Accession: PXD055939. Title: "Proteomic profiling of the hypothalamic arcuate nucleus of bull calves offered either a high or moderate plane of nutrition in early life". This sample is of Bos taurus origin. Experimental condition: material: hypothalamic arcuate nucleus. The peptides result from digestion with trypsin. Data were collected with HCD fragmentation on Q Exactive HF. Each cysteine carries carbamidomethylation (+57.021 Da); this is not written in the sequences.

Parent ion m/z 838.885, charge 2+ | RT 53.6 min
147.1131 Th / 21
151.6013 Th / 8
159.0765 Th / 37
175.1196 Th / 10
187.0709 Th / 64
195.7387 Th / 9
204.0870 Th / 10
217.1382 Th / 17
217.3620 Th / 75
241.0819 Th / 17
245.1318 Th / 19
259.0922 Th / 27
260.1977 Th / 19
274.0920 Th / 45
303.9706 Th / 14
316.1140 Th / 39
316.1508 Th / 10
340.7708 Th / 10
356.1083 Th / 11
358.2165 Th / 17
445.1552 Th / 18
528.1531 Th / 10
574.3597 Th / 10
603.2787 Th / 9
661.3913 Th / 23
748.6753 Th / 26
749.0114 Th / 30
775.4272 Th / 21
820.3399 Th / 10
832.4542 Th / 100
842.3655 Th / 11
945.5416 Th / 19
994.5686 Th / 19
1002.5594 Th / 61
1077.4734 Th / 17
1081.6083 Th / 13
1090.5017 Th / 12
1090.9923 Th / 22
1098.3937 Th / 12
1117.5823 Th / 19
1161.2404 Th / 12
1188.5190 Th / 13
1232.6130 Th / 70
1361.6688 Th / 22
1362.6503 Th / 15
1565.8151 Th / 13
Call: DAEEDDGLGNSSNLLK
Confidence: very high
Modifications: none; Molecular formula: C67H109N19O31; Explained intensity: 54%; Bond coverage: 12 of 15
Fragment ions:
147.1131 Th / 21 y1
151.6013 Th / 8 unassigned
159.0765 Th / 37 a2
175.1196 Th / 10 unassigned
187.0709 Th / 64 b2
195.7387 Th / 9 unassigned
204.0870 Th / 10 unassigned
217.1382 Th / 17 unassigned
217.3620 Th / 75 unassigned
241.0819 Th / 17 int(EE-18)
245.1318 Th / 19 unassigned
259.0922 Th / 27 int(EE)
260.1977 Th / 19 y2
274.0920 Th / 45 unassigned
303.9706 Th / 14 unassigned
316.1140 Th / 39 b3
316.1508 Th / 10 unassigned
340.7708 Th / 10 unassigned
356.1083 Th / 11 unassigned
358.2165 Th / 17 unassigned
445.1552 Th / 18 b4
528.1531 Th / 10 unassigned
574.3597 Th / 10 y5
603.2787 Th / 9 unassigned
661.3913 Th / 23 y6
748.6753 Th / 26 unassigned
749.0114 Th / 30 unassigned
775.4272 Th / 21 y7
820.3399 Th / 10 unassigned
832.4542 Th / 100 y8
842.3655 Th / 11 unassigned
945.5416 Th / 19 y9
994.5686 Th / 19 unassigned
1002.5594 Th / 61 y10
1077.4734 Th / 17 unassigned
1081.6083 Th / 13 unassigned
1090.5017 Th / 12 unassigned
1090.9923 Th / 22 unassigned
1098.3937 Th / 12 unassigned
1117.5823 Th / 19 y11
1161.2404 Th / 12 unassigned
1188.5190 Th / 13 unassigned
1232.6130 Th / 70 y12
1361.6688 Th / 22 y13
1362.6503 Th / 15 unassigned
1565.8151 Th / 13 unassigned